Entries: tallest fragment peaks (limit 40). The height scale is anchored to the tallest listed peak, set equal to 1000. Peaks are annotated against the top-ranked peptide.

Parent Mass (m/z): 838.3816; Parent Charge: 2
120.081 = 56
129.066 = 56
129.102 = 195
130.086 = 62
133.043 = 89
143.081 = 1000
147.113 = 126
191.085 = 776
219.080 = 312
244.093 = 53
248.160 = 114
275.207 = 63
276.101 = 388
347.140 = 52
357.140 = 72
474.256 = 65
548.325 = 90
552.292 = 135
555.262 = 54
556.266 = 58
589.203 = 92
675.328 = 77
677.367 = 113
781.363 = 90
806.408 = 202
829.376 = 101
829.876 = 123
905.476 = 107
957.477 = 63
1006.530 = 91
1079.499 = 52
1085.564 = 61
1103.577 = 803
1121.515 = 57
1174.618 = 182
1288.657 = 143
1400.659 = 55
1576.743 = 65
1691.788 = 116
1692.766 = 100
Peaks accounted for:
m/z 147.113: y1 +K
m/z 248.160: y2 +T
m/z 555.262: y4 +C[Carbamidomethyl]F
m/z 1079.499: y9
m/z 675.328: y11++ +NR
m/z 781.363: b7
m/z 1121.515: b10 +GPW
m/z 129.102: y1-H2O
m/z 130.086: y1-NH3
m/z 829.376: parent-H2O++
m/z 829.876: parent-NH3++
m/z 120.081: immonium F
m/z 133.043: immonium C(cam)
Interpretation: NPDNRPSGPWC[Carbamidomethyl]FTK
Reliability: very likely
PTMs: carbamidomethylation on C11; Elemental formula: C73H106N22O22S; Precursor error: -5.1 ppm; Share of listed intensity explained: 18%; Bonds covered: 6 of 13; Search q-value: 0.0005; Protein match: Prothrombin (f2, A0A8C4GZK5); Protein's organism: Dicentrarchus labrax

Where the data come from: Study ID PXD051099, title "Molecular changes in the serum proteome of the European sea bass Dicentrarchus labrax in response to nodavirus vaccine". Species: Dicentrarchus labrax. The sample: material: blood serum. Protease for the digest: trypsin. Data were collected on Orbitrap Exploris 480.